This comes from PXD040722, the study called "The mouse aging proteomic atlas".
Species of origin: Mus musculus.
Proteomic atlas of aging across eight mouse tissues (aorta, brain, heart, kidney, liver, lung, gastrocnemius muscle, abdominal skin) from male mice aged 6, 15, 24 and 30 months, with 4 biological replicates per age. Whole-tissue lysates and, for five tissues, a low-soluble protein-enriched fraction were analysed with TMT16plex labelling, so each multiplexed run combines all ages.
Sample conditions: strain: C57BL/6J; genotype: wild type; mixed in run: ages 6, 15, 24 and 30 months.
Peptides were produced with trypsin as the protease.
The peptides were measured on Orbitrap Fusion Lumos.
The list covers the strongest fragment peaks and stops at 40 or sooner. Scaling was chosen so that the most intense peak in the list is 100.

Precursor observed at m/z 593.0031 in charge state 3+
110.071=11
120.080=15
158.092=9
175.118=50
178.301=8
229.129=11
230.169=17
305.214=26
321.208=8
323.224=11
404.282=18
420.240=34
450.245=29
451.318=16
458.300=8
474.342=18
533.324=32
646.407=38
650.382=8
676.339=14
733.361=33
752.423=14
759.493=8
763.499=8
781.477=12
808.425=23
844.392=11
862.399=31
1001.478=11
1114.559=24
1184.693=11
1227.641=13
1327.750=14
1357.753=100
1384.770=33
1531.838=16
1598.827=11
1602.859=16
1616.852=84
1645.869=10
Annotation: 175.118 y1 | 450.245 y4 | 676.339 y6 | 733.361 y7 | 862.399 y8 | 1357.753 y12 | 420.240 b1 | 533.324 b2 | 646.407 b3 | 759.493 b4 | 458.300 b5^2 | 1327.750 b9 | 1384.770 b10 | 1531.838 b11 | 158.092 y1-NH3 | 229.129 y2-NH3 | 844.392 y8-H2O | 1001.478 y9-NH3 | 1114.559 y10-NH3 | 1227.641 y11-NH3 | 120.080 Imm-F | 305.214 cleaved tag
Ranking:
#1 [TMTpro]-DILLREGPEGFAR [0.99]
Formula: C73[13C]7H130N20[15N]2O23; Mass error: +1.1 ppm; Matched intensity: 65%; Bond coverage: 11 of 12; Measured neutral mass: 1775.987 Da; Residues the ladder does not order: P8-E9